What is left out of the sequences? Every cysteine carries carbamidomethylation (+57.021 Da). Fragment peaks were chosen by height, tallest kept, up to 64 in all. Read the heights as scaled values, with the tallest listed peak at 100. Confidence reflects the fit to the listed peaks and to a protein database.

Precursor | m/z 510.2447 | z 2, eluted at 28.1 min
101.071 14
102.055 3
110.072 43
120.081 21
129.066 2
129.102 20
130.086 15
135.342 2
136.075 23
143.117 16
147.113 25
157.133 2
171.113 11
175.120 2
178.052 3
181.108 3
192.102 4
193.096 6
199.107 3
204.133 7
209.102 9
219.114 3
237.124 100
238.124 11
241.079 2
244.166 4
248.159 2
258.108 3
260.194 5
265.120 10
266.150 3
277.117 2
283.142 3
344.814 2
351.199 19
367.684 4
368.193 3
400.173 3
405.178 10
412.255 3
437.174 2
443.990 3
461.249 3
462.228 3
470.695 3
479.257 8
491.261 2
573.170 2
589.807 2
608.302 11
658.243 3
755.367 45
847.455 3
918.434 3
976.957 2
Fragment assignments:
ion	m/z
y1	147.11
y2	204.13
y3	351.20
y4	479.26
y5	608.30
y6	755.37
y7	918.43
b2	265.12
y1-H2O	129.10
y1-NH3	130.09
y4-H2O	461.25
y4-NH3	462.23
a2	237.12
internal EQ	258.11
internal FE	277.12
internal FEQ	405.18
Q immonium	101.07
E immonium	102.06
F immonium	120.08
Y immonium	136.08
a2 isotope	238.12
Suggested sequence: TYFEQFGK
Confidence in the match: near certain
Modified residues: none | Molecular formula: C49H66N10O14 | Error: -1.1 ppm | Explained intensity: 68% | Residues whose order the peaks leave open: none

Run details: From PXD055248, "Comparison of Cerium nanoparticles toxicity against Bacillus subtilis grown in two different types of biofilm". Organism of origin: Bacillus subtilis. The sample: strain: NCIB3610. Digestion was done with trypsin. The mass spectrometer used for acquisition was Q Exactive.